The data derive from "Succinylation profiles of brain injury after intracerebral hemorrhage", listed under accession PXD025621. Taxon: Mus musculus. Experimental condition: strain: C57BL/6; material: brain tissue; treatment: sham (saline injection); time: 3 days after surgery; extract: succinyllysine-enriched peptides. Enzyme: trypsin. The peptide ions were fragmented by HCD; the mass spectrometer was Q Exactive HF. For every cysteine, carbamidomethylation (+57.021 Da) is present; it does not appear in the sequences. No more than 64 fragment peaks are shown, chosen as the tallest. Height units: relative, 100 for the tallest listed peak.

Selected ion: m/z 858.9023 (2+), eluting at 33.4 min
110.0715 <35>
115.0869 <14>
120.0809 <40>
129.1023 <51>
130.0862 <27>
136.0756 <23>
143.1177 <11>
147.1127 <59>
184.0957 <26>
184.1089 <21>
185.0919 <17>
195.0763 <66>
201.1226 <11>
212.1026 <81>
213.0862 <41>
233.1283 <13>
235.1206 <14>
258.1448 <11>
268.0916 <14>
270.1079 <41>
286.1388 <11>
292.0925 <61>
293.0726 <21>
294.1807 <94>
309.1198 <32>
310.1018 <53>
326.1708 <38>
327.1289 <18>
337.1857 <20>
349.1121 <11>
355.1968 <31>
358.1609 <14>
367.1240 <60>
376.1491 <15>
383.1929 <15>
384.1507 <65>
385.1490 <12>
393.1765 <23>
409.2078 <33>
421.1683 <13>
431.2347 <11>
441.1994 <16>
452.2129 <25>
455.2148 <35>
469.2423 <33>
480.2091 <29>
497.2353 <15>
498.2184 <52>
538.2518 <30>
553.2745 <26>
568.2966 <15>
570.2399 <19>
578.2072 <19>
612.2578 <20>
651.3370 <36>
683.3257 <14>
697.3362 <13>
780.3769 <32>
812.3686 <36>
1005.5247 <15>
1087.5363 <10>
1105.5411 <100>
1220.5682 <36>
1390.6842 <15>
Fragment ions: 120.0809 = immonium F; 129.1023 = y(1)-H2O; 130.0862 = y(1)-NH3; 147.1127 = y(1); 184.1089 = a(2); 185.0919 = internal PD-CO; 195.0763 = b(2)-NH3; 212.1026 = b(2); 213.0862 = internal PD; 270.1079 = internal PDG; 286.1388 = internal DGI; 294.1807 = y(2); 309.1198 = b(3)-H2O; 310.1018 = b(3)-NH3; 326.1708 = internal PK[Succinyl]; 327.1289 = b(3); 358.1609 = internal K[Succinyl]E; 367.1240 = b(4)-NH3; 383.1929 = internal PDGI; 384.1507 = b(4); 409.2078 = y(3); 441.1994 = internal DPK[Succinyl]; 455.2148 = internal PK[Succinyl]E; 469.2423 = a(5); 480.2091 = b(5)-NH3; 497.2353 = b(5); 498.2184 = internal PDGID; 538.2518 = y(4); 553.2745 = y(8)++; 568.2966 = internal PK[Succinyl]EL; 570.2399 = internal DPK[Succinyl]E; 612.2578 = b(6); 651.3370 = y(5); 697.3362 = internal PK[Succinyl]ELE; 780.3769 = y(6); 812.3686 = internal PK[Succinyl]ELED; 1087.5363 = y(8)-H2O; 1105.5411 = y(8); 1220.5682 = y(9); 1390.6842 = y(11)
Rank 1: NPDGIDPK[Succinyl]ELEDFK
Match confidence: 0.90
Mods: succinylation on K8; Chemical formula: C75H113N17O29; Calculated mass: 1715.7890 Da; Error: +0.6 ppm; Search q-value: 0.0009; Species: Mus musculus; Neutral mass: 1715.790 Da; Cleavage: one end was not made by the enzyme; Order not fixed by the main ion series: N1-P2, P7-K8